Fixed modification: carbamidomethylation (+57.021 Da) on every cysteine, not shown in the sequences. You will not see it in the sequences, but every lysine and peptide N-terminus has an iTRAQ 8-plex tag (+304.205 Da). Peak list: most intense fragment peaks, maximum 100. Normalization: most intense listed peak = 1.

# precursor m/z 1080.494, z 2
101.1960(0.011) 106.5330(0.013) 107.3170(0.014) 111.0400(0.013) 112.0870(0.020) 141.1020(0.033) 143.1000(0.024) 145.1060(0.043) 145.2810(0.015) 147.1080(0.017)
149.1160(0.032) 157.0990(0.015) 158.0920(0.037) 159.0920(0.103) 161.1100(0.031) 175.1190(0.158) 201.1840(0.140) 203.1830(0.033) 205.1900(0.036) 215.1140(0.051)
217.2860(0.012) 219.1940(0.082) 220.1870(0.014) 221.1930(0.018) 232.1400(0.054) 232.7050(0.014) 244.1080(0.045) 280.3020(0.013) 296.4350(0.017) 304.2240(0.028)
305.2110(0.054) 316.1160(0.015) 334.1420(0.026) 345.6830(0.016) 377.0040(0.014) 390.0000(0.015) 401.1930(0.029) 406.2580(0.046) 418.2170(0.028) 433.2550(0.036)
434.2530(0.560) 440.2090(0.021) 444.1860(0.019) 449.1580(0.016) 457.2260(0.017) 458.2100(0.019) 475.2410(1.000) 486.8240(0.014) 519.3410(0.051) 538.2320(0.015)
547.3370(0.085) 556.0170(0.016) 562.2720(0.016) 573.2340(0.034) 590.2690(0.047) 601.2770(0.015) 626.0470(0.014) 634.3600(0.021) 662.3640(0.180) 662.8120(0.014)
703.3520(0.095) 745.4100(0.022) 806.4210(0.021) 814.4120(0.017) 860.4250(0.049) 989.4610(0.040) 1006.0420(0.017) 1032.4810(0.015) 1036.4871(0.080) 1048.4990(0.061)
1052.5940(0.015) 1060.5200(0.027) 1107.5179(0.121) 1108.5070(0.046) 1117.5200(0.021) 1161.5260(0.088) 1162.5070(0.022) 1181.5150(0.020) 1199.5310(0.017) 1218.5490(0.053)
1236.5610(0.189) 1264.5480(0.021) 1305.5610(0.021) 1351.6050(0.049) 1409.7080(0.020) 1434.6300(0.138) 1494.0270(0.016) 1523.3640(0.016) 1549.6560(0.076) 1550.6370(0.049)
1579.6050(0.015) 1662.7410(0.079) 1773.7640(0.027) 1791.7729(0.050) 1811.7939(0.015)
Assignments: 175.1190 -> y1 | 232.1400 -> y2 | 418.2170 -> y3 | 475.2410 -> y4 | 590.2690 -> y5 | 703.3520 -> y6 | 1036.4871 -> y9 | 1107.5179 -> y10 | 1236.5610 -> y11 | 1351.6050 -> y12 | 434.2530 -> b1 | 547.3370 -> b2 | 662.3640 -> b3 | 1181.5150 -> b8 | 158.0920 -> y1-NH3 | 215.1140 -> y2-NH3 | 401.1930 -> y3-NH3 | 457.2260 -> y4-H2O | 458.2100 -> y4-NH3 | 573.2340 -> y5-NH3 | 1218.5490 -> y11-H2O | 1434.6300 -> y13-CH4SO | 1549.6560 -> y14-CH4SO | 1662.7410 -> y15-CH4SO | 860.4250 -> b5-CH4SO | 406.2580 -> a1 | 519.3410 -> a2 | 634.3600 -> a3 | 1048.4990 -> parent-CH4SO++ | 244.1080 -> internal GW | 316.1160 -> internal DEA | 334.1420 -> internal GFE | 112.0870 -> imm. R-NH3 | 159.0920 -> imm. W | 305.2110 -> intact tag
Best match: EIDM(ox)DEAGFELDGWGR
Certainty: 99%
Mods: oxidation on M4 | Formula: C86[13C]7H138N23[15N]O33S | Share of listed intensity explained: 71% | Backbone bonds with an ion: 14 of 15 | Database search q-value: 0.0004 | Source protein: Endoplasmic reticulum oxidoreductin 1 (PTTT1_LOCUS38371, A0A8J9X520) | Taxon: Phaeodactylum tricornutum | Measured neutral mass: 2158.973 Da | Order not shown by the fragments: F9-E10

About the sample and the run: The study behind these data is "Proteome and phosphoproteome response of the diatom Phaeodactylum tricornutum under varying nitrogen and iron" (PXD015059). Biological source: Phaeodactylum tricornutum. Experimental condition: material: cells. Proteins were proteolysed with trypsin. Instrument: LTQ Orbitrap Velos.